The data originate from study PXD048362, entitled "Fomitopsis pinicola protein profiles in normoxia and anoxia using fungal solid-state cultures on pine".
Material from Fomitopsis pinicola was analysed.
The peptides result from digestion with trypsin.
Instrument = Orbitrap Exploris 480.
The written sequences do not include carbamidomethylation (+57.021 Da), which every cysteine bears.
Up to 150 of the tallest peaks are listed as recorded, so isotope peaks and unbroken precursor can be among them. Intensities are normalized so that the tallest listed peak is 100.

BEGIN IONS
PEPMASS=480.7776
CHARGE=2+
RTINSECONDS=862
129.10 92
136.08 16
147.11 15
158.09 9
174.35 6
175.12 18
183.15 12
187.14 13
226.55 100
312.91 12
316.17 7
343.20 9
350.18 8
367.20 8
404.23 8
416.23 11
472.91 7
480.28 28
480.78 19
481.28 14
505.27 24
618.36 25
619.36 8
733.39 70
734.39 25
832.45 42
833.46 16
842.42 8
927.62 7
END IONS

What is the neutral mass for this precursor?
First m/z − 1.00728, then × 2: 959.541 Da.

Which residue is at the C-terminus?
It is arginine (R).

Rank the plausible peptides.
KVDITAGTR (confidence 99%)

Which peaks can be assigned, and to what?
{"175.12": "y1", "404.23": "y4", "505.27": "y5", "618.36": "y6", "733.39": "y7", "367.20": "y7²⁺", "832.45": "y8", "343.20": "b3", "158.09": "y1-NH3", "316.17": "y3-NH3", "480.78": "precursor²⁺", "481.28": "precursor²⁺ isotope", "619.36": "y6 isotope", "734.39": "y7 isotope", "833.46": "y8 isotope"}